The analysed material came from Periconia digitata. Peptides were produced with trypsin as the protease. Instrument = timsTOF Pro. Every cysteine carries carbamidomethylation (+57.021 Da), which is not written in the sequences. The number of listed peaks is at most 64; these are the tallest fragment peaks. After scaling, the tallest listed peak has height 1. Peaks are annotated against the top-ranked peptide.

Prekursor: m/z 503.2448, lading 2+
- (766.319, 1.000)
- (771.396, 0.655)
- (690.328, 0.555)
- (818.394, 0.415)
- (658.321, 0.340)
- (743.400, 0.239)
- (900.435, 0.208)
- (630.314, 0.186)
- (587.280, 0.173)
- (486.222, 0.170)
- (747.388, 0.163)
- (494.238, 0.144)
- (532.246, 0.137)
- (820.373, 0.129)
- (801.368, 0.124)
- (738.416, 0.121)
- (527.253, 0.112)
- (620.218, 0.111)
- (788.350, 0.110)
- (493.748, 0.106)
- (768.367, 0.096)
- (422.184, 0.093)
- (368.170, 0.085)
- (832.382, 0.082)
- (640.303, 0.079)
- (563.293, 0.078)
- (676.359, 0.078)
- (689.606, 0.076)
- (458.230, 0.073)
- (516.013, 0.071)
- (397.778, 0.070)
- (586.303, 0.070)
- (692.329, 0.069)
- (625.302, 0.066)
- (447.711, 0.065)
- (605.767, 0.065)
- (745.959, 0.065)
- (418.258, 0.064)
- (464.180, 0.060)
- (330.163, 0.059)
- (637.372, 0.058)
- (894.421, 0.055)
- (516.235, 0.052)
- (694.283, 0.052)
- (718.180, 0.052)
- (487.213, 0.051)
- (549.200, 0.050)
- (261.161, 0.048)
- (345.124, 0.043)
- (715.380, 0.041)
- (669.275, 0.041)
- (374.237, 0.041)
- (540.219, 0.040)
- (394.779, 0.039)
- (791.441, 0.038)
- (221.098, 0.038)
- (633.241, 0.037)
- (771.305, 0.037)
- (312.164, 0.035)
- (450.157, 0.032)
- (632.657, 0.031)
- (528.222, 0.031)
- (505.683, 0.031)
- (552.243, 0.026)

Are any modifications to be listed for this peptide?
The answer is no.

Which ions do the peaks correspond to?
486.222 is b4 | 587.280 is b5 | 658.321 is b6 | 771.396 is b7 | 900.435 is b8 | 330.163 is y3-H2O | 640.303 is b6-H2O | 458.230 is a4 | 630.314 is a6 | 743.400 is a7 | 494.238 is prec-H2O²⁺ | 516.235 is int(REET)

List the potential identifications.
AREETALES
Reliability: 95%

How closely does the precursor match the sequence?
The expected m/z is 503.2460, making the error -2.4 ppm.

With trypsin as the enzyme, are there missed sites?
missed=1; after R2.

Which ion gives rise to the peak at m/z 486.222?
The signal at m/z 486.222 is annotated b4: the first 4 residues (AREE), charge 1+.